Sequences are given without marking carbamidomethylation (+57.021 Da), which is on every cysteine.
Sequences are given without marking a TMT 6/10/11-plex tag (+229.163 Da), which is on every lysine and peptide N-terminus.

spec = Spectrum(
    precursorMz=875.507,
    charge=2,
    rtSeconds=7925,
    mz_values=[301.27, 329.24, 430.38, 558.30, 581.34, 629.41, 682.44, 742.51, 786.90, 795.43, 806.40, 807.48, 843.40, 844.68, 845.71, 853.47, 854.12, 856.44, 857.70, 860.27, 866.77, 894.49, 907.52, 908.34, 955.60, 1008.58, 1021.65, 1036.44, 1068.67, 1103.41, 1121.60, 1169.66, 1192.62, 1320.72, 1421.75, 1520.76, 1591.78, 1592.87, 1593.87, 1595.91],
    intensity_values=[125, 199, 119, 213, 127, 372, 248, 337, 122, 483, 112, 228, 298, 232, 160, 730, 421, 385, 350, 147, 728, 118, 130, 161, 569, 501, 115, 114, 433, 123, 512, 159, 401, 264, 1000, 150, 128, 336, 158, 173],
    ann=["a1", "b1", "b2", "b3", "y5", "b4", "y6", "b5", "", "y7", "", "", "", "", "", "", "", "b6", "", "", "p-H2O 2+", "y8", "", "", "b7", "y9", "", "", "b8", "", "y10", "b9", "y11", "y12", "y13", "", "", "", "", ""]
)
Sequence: VTQALNVLTTTFGR (99%)
Formula: C75[13C]4H133N20[15N]O23
Monoisotopic mass: 1748.9988 Da
Bonds covered: 9 of 13
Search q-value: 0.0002
Protein match: Integrator complex assembly factor BRAT1 (BRAT1, Q6PJG6)
Residues: 214-227
Species: Homo sapiens
Measured neutral mass: 1748.999 Da
Residues the ladder does not order: T10-R14

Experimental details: The sample originates from Homo sapiens. Conditions of this sample: fraction: 17. Proteolysis: trypsin. Precursors were fragmented using CID; instrument: Orbitrap Fusion Lumos. Expect fragment mass errors of up to 0.5 m/z.